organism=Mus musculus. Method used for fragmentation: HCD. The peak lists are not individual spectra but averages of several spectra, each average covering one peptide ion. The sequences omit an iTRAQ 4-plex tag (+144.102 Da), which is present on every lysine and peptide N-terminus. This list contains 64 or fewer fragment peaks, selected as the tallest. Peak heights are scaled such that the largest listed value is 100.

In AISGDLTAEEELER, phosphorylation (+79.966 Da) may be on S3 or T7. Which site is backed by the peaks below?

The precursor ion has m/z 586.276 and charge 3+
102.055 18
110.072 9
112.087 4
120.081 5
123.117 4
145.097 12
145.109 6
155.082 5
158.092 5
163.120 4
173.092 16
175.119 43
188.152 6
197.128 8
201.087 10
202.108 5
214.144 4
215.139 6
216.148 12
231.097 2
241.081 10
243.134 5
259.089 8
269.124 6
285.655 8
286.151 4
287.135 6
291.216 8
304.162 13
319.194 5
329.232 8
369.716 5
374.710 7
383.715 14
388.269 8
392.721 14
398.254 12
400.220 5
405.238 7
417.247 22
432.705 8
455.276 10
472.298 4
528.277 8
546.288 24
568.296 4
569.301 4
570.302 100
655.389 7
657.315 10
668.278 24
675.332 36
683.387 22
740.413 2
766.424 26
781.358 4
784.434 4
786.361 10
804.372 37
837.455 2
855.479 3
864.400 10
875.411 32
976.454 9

Site = S3; peptide = AIS(+79.97)GDLTAEEELER. The ions b5+ at 668.278, b6+ at 781.358 and y8+ at 976.454 fit S3 and not T7.

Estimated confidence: 99%
Assignments: 175.119: y1+; 304.162: y2+; 417.247: y3+; 546.288: y4+; 675.332: y5+; 804.372: y6+; 875.411: y7+; 976.454: y8+; 216.148: b1+; 329.232: b2+; 668.278: b5+; 781.358: b6+; 158.092: y1-NH3+; 286.151: y2-H2O+; 287.135: y2-NH3+; 400.220: y3-NH3+; 528.277: y4-H2O+; 657.315: y5-H2O+; 786.361: y6-H2O+; 398.254: b3-H3PO4+; 455.276: b4-H3PO4+; 570.302: b5-H3PO4+; 683.387: b6-H3PO4+; 784.434: b7-H3PO4+; 864.400: b7-H2O+; 855.479: b8-H3PO4+; 188.152: a1+; 145.097: int(TA-CO); 155.082: int(TA-H2O); 173.092: int(TA); 197.128: int(LT-H2O); 201.087: int(AE); 215.139: int(LT); 231.097: int(EE-CO); 241.081: int(EE-H2O); 243.134: int(EL); 259.089: int(EE); 102.055: immonium E; 112.087: immonium R-NH3; 145.109: tag ion